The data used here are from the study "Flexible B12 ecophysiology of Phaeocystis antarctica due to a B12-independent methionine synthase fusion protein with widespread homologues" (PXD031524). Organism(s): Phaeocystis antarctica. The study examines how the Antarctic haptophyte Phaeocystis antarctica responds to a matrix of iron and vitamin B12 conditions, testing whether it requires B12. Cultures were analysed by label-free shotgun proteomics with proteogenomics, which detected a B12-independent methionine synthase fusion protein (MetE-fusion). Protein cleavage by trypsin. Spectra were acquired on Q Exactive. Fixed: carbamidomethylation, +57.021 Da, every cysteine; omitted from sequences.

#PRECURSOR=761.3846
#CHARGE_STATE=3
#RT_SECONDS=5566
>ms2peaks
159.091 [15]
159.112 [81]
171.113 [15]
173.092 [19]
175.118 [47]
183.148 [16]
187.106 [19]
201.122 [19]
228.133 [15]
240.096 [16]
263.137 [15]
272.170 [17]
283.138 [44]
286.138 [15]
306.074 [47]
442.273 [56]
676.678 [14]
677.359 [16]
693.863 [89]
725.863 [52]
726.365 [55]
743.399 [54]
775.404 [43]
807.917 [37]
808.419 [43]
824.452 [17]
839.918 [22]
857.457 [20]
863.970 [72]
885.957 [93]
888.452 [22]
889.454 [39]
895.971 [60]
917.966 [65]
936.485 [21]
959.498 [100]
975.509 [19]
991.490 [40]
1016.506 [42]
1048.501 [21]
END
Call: ATQFGVEVPM(ox)EFGAFNIRPR
Confidence in the match: fairly high
Alternative assignments: none
PTMs: oxidation on M10
Elemental formula: C103H156N28O29S
Theoretical neutral mass: 2281.1314 Da
Error: +0.3 ppm
Share of listed intensity explained: 53%
From protein: Uncharacterized protein (PANT1444_LOCUS16418, A0A7S0F565)
Protein's organism: Phaeocystis antarctica
Measured neutral mass: 2281.132 Da
Order not shown by the fragments: A1-T2, P9-R18
Annotated peaks:
b2: 173.09
y1: 175.12
y2: 272.17
b3-H2O: 283.14
int(GVE): 286.14
y12-CH4SO 2+: 693.86
y12 2+: 725.86
y12 2+ isotope: 726.37
y13-CH4SO 2+: 743.40
y13 2+: 775.40
y14-CH4SO 2+: 807.92
y14-CH4SO 2+ isotope: 808.42
y14 2+: 839.92
y15-CH4SO 2+: 857.46
y15 2+: 889.45
y16 2+: 917.97
y17-CH4SO 2+: 959.50
y17 2+: 991.49